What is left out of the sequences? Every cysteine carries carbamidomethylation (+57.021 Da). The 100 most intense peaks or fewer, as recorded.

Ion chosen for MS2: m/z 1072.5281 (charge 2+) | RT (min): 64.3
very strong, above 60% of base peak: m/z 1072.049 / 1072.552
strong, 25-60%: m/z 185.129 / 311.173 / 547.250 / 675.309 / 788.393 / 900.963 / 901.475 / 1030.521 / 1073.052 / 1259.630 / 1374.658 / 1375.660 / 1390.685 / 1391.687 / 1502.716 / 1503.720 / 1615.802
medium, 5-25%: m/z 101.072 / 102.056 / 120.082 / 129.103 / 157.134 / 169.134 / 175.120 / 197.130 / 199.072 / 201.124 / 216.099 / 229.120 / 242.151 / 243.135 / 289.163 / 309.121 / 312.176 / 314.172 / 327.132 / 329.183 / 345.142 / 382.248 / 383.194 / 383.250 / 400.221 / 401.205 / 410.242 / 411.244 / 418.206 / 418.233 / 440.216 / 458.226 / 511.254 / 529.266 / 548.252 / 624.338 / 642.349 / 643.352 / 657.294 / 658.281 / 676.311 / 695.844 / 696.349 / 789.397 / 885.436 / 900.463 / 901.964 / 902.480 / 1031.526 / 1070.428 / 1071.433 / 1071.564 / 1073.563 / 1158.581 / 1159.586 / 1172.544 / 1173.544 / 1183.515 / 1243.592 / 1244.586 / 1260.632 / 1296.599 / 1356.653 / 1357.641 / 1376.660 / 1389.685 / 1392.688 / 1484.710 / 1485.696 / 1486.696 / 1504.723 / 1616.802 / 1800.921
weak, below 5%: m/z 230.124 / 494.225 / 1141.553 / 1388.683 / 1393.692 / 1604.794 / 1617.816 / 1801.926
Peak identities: {"175.12": "y1 +R", "289.16": "y2 +N", "418.21": "y3 +E", "547.25": "y4 +E", "675.31": "y5 +Q", "788.39": "y6 +L", "901.48": "y7 +L", "1030.52": "y8 +E", "1158.58": "y9 +Q", "1259.63": "y10 +T", "1374.66": "y11 +D", "1502.72": "y12 +Q", "1615.80": "y13 +L", "185.13": "b2 +AL", "314.17": "b3 +E", "401.21": "b4 +S", "529.27": "b5 +Q", "642.35": "b6 +L", "885.44": "b8 +QD", "1243.59": "b11 +TQE", "657.29": "y5-H2O", "658.28": "y5-NH3", "1141.55": "y9-NH3", "1357.64": "y11-NH3", "1484.71": "y12-H2O", "1485.70": "y12-NH3", "383.19": "b4-H2O", "511.25": "b5-H2O", "624.34": "b6-H2O", "157.13": "a2", "216.10": "int(SQ)", "242.15": "int(QL)", "243.14": "int(LE)", "311.17": "int(SQL-H2O)", "327.13": "int(ESQ-H2O)", "329.18": "int(SQL)", "345.14": "int(ESQ)", "458.23": "int(LESQ)", "101.07": "imm Q", "102.06": "imm E", "312.18": "int(SQL-H2O) iso1", "548.25": "y4 iso1", "643.35": "b6 iso1", "676.31": "y5 iso1", "789.40": "y6 iso1", "902.48": "y7 iso1", "1031.53": "y8 iso1", "1159.59": "y9 iso1", "1244.59": "b11 iso1", "1260.63": "y10 iso1", "1375.66": "y11 iso1", "1376.66": "y11 iso2", "1486.70": "y12-NH3 iso1", "1503.72": "y12 iso1", "1504.72": "y12 iso2", "1616.80": "y13 iso1", "1617.82": "y13 iso2"}
Candidate sequences:
1. ALESQLQDTQELLQEENR [0.99]
Mods: none
Elemental formula: C88H146N26O36
Calculated monoisotopic mass: 2143.0393 Da
Precursor mass error: +1.1 ppm
Share of listed intensity explained: 59%
Bonds covered: 16 of 17
Measured neutral mass: 2143.042 Da
Residues the ladder does not order: A1-L2

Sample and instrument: Sampled organism(s): Homo sapiens. Sample details: material: kidney tissue; method: LC-MS/MS, Q Exactive HF. Fragmentation method: HCD.